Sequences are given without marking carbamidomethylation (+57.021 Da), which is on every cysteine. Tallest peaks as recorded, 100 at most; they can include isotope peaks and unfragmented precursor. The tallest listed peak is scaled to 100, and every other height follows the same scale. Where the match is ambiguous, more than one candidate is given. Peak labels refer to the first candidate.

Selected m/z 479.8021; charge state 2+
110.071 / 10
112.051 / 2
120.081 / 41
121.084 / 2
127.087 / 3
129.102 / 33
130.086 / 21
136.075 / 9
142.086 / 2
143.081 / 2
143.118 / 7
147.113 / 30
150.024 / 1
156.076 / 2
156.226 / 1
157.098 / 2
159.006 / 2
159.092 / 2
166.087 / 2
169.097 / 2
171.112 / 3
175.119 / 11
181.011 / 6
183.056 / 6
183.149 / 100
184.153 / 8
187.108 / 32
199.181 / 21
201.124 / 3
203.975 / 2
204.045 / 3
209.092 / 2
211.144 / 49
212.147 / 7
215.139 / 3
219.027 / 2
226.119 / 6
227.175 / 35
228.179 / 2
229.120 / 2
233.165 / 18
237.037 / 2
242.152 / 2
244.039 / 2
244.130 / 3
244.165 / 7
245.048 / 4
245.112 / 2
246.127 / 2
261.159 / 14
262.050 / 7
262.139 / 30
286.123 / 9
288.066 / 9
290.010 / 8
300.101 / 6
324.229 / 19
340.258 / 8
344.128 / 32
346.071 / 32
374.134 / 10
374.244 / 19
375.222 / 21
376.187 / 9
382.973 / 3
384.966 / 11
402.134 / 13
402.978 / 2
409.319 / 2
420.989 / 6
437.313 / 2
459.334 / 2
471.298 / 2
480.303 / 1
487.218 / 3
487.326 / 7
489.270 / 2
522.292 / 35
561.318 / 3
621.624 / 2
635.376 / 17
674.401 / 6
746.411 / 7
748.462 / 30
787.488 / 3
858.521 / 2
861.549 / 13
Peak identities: 147.113 is y1 +K | 262.139 is y2 +D | 375.222 is y3 +L | 522.292 is y4 +F | 635.376 is y5 +I | 748.462 is y6 +L | 861.549 is y7 +L | 211.144 is b2 +PL | 324.229 is b3 +L | 437.313 is b4 +I | 129.102 is y1-H2O | 130.086 is y1-NH3 | 244.130 is y2-H2O | 245.112 is y2-NH3 | 183.149 is a2 | 409.319 is a4 | 199.181 is LL-CO internal | 201.124 is LD-CO internal | 227.175 is LL internal | 229.120 is LD internal | 233.165 is IF-CO internal | 261.159 is IF internal | 340.258 is LLI internal | 374.244 is LIF internal | 376.187 is FLD internal | 487.326 is LLIF internal | 489.270 is IFLD internal | 120.081 is F immonium | 121.084 is F immonium M+1 | 184.153 is a2 M+1 | 212.147 is b2 M+1 | 228.179 is LL internal M+1
Candidates, best first:
#1 PLLIFLDK | secure, 99%
Modified residues: none; Error: -0.3 ppm; Share of listed intensity explained: 65%; Bond coverage: 7 of 7; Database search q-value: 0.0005; Protein: Exonuclease mut-7 homolog (LOC118273135, A0A2H1VLG9)

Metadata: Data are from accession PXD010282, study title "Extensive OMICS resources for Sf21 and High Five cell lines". Organisms in this study: Spodoptera frugiperda and Trichoplusia ni. Conditions of this sample: strain: Sf21; material: cells; extract: tryptic peptides, high pH reversed-phase prefractionated; method: MaxQuant Andromeda peak list, HCD FTMS. The peptides come from proteins digested with trypsin. The peak lists were processed by MaxQuant, which moves fragments of known charge to their 1+ m/z.